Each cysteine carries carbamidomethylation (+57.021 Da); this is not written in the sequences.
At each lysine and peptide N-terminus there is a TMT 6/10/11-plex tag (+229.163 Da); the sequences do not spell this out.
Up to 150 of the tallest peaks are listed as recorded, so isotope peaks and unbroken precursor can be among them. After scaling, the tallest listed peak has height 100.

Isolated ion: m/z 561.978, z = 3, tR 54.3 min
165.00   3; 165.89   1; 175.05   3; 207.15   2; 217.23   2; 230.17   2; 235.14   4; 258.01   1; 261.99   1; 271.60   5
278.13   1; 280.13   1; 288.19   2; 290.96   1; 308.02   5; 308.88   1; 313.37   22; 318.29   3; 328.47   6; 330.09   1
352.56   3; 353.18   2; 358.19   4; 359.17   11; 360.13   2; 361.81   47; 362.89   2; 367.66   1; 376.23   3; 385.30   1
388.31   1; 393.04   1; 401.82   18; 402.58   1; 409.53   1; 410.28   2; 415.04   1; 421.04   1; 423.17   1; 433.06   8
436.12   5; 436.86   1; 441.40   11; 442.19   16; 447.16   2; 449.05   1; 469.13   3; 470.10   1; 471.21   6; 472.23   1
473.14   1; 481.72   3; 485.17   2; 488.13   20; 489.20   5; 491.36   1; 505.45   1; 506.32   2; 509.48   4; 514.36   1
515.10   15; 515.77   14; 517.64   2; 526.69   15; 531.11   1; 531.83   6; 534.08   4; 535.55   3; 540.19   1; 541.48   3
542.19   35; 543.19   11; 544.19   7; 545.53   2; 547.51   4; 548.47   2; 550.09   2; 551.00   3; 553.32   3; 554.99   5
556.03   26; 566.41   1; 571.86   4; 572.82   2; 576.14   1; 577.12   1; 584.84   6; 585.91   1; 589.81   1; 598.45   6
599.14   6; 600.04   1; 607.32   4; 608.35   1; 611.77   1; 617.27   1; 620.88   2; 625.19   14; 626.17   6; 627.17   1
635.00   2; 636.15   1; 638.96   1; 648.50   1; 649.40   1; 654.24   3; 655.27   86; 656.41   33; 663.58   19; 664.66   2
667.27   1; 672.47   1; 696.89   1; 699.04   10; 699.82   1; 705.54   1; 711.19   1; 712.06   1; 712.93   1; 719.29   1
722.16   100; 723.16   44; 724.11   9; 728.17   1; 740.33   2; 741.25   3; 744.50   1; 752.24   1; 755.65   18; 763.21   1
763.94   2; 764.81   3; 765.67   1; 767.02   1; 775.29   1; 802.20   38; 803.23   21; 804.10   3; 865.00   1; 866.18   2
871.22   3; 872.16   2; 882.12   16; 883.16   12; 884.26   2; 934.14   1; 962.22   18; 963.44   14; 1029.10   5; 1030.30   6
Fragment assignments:
* 175.05 = y1
* 313.37 = y5^2
* 358.19 = b1
* 359.17 = y3
* 360.13 = y3+i
* 361.81 = y6^2
* 401.82 = b5^2
* 433.06 = y7-NH3^2 or y7-H2O^2
* 442.19 = y7^2
* 488.13 = y4
* 489.20 = y4+i
* 515.10 = y8^2
* 542.19 = b3
* 543.19 = b3+i
* 556.03 = parent-H2O^3
* 571.86 = y9^2
* 625.19 = y5
* 626.17 = y5+i
* 655.27 = b4
* 656.41 = b4+i
* 663.58 = b9^2 or y11^2
* 699.04 = b10^2
* 722.16 = y6
* 723.16 = y6+i
* 755.65 = b11^2
* 802.20 = b5
* 803.23 = b5+i
* 882.12 = y7
* 883.16 = y7+i
* 962.22 = b6
Putative IDs:
1. QLAIFCPHEALR, probability 0.99
Modifications: only the fixed ones; Share of listed intensity explained: 69%; Cleavages seen: 10 of 11; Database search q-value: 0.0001; Protein's organism: Mus musculus

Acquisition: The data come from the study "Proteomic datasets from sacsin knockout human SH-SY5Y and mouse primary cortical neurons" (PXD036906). The specimen is from Mus musculus. The sample was digested using trypsin. The method of fragmentation was CID. Expect fragment mass errors of up to 0.5 m/z.